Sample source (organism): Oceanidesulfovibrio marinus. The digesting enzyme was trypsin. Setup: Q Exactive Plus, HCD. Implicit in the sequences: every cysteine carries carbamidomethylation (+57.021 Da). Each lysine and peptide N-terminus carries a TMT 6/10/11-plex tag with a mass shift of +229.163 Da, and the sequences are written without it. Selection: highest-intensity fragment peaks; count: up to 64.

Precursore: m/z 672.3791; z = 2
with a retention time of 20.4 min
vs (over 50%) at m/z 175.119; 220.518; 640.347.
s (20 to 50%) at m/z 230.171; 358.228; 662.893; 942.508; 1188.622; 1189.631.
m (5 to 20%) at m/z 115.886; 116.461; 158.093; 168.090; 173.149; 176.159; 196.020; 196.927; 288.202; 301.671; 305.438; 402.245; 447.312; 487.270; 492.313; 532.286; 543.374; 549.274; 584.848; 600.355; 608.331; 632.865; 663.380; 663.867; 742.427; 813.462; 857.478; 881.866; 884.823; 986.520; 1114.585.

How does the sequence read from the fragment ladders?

The precursor has m/z 672.3791 and charge 2+, which gives a neutral mass of 1342.744 Da.

The y series is read from the C-terminus and starts from water plus a proton (19.018):
y1 175.119: +156.101 = R
y3 402.245: +227.126 = a gap that fits A + R, or L/I + N, or Q + V (order open)
y ion 857.478: +455.233 = a stretch of undetermined residues
y ion 986.520: +129.042 = E
Remainder from the last y ion to MH+: 357.23 = Q with the terminal +229.16

Take a proton (1.007) as the start and read the b series from the N-terminus:
b1 358.228: +357.221 = Q with the terminal +229.16
b2 487.270: +129.042 = E
b3 600.355: +113.085 = L/I
b5 742.427: +142.072 = a mass that would fit A + A
b6 813.462: +71.035 = A
b7 942.508: +129.046 = E
Interval from the last b ion to the full peptide (MH+ less H2O): 383.23 = a stretch of undetermined residues

That gives QEL[142.072]AE[227.126]R; these steps do not settle the rest. Mass does not tell L from I, so L stands for either.

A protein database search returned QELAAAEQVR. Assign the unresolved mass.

AA weighs 142.074, for the gap of 142.072.
QV weighs 227.127, for the gap of 227.126.
Calculated mass 1342.741 Da; observed 1342.744 Da.

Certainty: confident
Interpreted peaks:
| m/z | ion |
|---|---|
| 175.119 | y1 |
| 230.171 | cleaved tag |
| 942.508 | b7 |
| 358.228 | b1 |
| 402.245 | y3 |
| 663.867 | precursor-NH3^2+ |
| 487.270 | b2 |
| 986.520 | y9 |
| 301.671 | y5^2+ |
| 742.427 | b5 |
| 600.355 | b3 |
| 813.462 | b6 |
| 857.478 | y8 |
| 663.380 | precursor-H2O^2+ |
| 158.093 | y1-NH3 |